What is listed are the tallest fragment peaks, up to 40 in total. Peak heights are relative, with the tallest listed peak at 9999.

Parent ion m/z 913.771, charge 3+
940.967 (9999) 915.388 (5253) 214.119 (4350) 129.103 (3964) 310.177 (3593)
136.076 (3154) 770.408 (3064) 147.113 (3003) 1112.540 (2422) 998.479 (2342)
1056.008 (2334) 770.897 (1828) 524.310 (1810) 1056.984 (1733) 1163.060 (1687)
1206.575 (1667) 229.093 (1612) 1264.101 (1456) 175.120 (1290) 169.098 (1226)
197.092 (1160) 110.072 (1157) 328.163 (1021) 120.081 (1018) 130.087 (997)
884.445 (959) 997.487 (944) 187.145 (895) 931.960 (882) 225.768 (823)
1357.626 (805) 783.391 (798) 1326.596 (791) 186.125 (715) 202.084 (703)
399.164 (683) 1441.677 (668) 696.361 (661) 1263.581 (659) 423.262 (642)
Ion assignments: y1 (147.113), y2 (310.177), y3 (423.262), y4 (524.310), y6 (696.361), y7 (783.391), y8 (884.445), y14^2 (770.408), y17^2 (940.967), y18^2 (998.479), y20^2 (1112.540), y21^2 (1163.060), y22^2 (1206.575), b2 (214.119), b3 (328.163), y1-H2O (129.103), y1-NH3 (130.087), y17-H2O^2 (931.960), b2-NH3 (197.092), a2 (186.125), int. NS (202.084), int. NN (229.093), imm Y (136.076)
Candidates:
* VNNSTLDDPEDSRIEAVTSGDTLYK [99%]
Elemental formula: C114H183N31O47
Backbone bonds with an ion: 14 of 24
Order taken from the database: V1-N2, L6-D7, P9-D11, S12-V17, G20-D21

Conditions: Proteolysis was carried out with trypsin. Fragmentation was done with HCD.